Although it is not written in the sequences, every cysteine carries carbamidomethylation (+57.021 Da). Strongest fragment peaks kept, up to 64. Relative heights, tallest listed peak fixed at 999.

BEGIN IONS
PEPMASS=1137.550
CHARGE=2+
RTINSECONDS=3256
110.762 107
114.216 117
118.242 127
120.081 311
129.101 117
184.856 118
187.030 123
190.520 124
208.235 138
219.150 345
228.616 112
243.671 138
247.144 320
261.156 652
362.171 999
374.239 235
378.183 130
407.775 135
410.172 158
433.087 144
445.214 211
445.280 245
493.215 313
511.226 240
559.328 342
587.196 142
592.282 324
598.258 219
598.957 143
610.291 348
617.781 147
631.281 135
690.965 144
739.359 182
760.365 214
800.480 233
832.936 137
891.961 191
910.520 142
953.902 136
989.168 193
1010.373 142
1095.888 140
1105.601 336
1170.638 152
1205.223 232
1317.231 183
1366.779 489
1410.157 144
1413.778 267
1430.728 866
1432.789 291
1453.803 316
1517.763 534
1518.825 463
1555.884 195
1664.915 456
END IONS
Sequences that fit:
1. VFDFTFSPEEM(ox)KQLNALNK, probability 99%
Chemical formula: C103H156N24O32S; Monoisotopic mass: 2273.1038 Da; Matched intensity: 41%; Cleavages seen: 9 of 18; Protein: Aldo-keto reductase family 1 member A1 (AKR1A1, P14550); Residues: 276-294; Taxon: Homo sapiens; Order not shown by the fragments: V1-F2, F4-T5, P8-L14, N18-K19
Fragment matches:
* 261.156 = y2
* 374.239 = y3
* 445.280 = y4
* 559.328 = y5
* 1430.728 = y12
* 1517.763 = y13
* 247.144 = b2
* 362.171 = b3
* 610.291 = b5
* 129.101 = y1-H2O
* 592.282 = b5-H2O
* 219.150 = a2
* 410.172 = internal-FDF
* 120.081 = immonium F

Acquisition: In terms of species, the sample is from Homo sapiens. Proteolysis: trypsin. Fragmentation: HCD.